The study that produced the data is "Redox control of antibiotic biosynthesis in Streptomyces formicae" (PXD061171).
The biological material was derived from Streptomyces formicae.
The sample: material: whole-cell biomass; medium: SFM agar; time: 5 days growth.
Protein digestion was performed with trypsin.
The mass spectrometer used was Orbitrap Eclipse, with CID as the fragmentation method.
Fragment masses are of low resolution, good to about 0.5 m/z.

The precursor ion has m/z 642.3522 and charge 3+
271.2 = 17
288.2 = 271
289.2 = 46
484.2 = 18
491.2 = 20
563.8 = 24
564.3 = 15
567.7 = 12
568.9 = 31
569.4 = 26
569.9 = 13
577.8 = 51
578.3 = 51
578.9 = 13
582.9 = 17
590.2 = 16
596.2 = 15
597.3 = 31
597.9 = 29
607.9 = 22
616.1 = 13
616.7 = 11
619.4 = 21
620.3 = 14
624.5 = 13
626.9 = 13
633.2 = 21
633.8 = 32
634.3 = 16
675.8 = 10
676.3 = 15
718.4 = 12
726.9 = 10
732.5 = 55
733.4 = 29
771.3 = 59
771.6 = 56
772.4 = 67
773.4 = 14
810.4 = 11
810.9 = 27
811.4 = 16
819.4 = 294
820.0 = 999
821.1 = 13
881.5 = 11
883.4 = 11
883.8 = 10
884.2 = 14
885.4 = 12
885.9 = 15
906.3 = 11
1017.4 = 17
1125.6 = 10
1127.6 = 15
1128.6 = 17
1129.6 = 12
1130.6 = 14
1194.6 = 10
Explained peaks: 288.2 y2; 771.3 y7; 597.3 y11(2+); 491.2 b2; 619.4 b3; 732.5 b4; 577.8 b8(2+); 819.4 b13(2+); 568.9 b8-H2O(2+); 733.4 b4+i
Leading candidate: [TMTpro]-ADQLPSTHPVTADIR (99%)
Modified residues: a TMTpro tag on the N-terminus; Explained intensity: 31%; Bond coverage: 5 of 14; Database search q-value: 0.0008; Order taken from the database: A1-D2, P5-H8, P9-D13, I14-R15